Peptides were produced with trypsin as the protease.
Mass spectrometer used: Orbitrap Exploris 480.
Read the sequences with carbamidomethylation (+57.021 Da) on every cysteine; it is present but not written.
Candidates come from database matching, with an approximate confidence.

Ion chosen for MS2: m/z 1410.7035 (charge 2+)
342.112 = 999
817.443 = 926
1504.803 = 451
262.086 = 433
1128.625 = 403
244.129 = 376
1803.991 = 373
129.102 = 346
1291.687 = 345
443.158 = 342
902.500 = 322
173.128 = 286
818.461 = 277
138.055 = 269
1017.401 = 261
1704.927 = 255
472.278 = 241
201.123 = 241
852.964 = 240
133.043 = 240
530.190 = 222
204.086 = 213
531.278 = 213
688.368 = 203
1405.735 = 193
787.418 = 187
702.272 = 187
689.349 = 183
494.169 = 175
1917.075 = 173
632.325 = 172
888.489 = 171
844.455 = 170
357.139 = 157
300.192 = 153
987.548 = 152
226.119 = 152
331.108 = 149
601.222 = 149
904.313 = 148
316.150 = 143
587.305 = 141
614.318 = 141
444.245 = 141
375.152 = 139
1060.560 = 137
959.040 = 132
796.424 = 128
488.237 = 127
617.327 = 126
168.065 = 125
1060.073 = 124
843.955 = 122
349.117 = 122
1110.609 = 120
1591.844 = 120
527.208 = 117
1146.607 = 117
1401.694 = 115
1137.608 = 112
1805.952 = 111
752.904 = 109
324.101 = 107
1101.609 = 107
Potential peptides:
1. TVDKSTGKPTLYNVSLVLSDTASTCY: 99%
Modified residues: only the fixed ones
Mass error: +0.9 ppm
Explained intensity: 74%
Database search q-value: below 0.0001
Observed mass: 2819.392 Da
Explained peaks: y2 (342.112) | y3 (443.158) | y4 (530.190) | y5 (601.222) | y6 (702.272) | b2 (201.123) | b3 (316.150) | b4 (444.245) | b5 (531.278) | b6 (632.325) | b7 (689.349) | b8 (817.443) | b11 (1128.625) | b12 (1291.687) | b13 (1405.735) | b14 (1504.803) | b14 2+ (752.904) | b15 (1591.844) | b15 2+ (796.424) | b16 (1704.927) | b16 2+ (852.964) | b17 (1803.991) | b17 2+ (902.500) | b18 (1917.075) | b18 2+ (959.040) | b20 2+ (1060.073) | b21 2+ (1110.609) | y2-H2O (324.101) | b6-H2O (614.318) | b15-H2O 2+ (787.418) | b16-H2O 2+ (843.955) | b16-NH3 2+ (844.455) | b22-NH3 2+ (1137.608) | a2 (173.128) | precursor-H2O 2+ (1401.694) | DK internal (244.129) | TC internal (262.086) | VSL internal (300.192) | STC-H2O internal (331.108) | STC internal (349.117) | SDTA internal (375.152) | PTLYNV internal (688.368) | C(cam) immonium (133.043)